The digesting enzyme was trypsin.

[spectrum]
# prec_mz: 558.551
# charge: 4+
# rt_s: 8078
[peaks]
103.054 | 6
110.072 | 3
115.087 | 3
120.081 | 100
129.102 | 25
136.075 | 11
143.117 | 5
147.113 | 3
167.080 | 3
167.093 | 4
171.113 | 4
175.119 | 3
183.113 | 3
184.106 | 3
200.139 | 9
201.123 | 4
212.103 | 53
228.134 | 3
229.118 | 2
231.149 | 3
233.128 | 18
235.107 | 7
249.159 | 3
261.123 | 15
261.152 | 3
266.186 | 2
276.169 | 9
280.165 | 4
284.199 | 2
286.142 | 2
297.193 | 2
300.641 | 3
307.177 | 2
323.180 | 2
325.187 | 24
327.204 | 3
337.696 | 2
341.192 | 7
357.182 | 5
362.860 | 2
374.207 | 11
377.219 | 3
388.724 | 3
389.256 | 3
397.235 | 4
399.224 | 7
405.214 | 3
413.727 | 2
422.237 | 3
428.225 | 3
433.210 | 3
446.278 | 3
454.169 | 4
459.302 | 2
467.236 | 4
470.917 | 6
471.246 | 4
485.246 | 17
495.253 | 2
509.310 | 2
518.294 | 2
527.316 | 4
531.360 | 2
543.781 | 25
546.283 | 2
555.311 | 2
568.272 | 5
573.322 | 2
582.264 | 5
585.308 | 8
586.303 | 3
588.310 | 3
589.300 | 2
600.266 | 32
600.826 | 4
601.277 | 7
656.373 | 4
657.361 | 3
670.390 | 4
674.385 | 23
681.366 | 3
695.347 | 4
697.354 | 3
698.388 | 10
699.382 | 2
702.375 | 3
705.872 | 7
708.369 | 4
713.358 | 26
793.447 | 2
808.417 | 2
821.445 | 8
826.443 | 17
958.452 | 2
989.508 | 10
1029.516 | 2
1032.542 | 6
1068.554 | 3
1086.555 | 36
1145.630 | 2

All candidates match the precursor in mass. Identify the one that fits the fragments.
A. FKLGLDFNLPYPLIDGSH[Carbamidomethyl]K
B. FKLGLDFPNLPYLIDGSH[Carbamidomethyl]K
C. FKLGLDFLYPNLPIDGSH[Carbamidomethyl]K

The answer is B.

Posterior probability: 0.90
Identified fragments:
| m/z | ion |
|---|---|
| 110.072 | imm H |
| 120.081 | imm F |
| 129.102 | y1-H2O |
| 136.075 | imm Y |
| 143.117 | int. LG-CO |
| 147.113 | y1 |
| 171.113 | int. LG |
| 184.106 | int. PN-CO |
| 200.139 | int. NL-CO |
| 201.123 | int. LD-CO |
| 212.103 | int. PN |
| 228.134 | int. NL |
| 229.118 | int. LD |
| 233.128 | int. PY-CO |
| 261.123 | int. PY |
| 276.169 | b2 |
| 300.641 | y5++ |
| 323.180 | y2-H2O |
| 325.187 | int. PNL |
| 337.696 | b6++ |
| 341.192 | y2 |
| 357.182 | y6++ |
| 362.860 | y9+++ |
| 374.207 | int. LPY |
| 389.256 | b3 |
| 399.224 | int. LGLD |
| 405.214 | y7-NH3++ |
| 413.727 | y7++ |
| 422.237 | int. PNLP |
| 428.225 | y3 |
| 433.210 | int. GLDF |
| 446.278 | b4 |
| 454.169 | int. DGSH[Carbamidomethyl] |
| 467.236 | y4-H2O |
| 470.917 | y12+++ |
| 485.246 | y4 |
| 495.253 | y8++ |
| 543.781 | y9++ |
| 573.322 | b10++ |
| 582.264 | y5-H2O |
| 600.266 | y5 |
| 656.373 | b6-H2O |
| 657.361 | b6-NH3 |
| 674.385 | b6 |
| 695.347 | y6-H2O |
| 697.354 | y12-NH3++ |
| 698.388 | int. PNLPYL |
| 705.872 | y12++ |
| 713.358 | y6 |
| 821.445 | b7 |
| 826.443 | y7 |
| 989.508 | y8 |
| 1032.542 | b9 |
| 1068.554 | y9-H2O |
| 1086.555 | y9 |
| 1145.630 | b10 |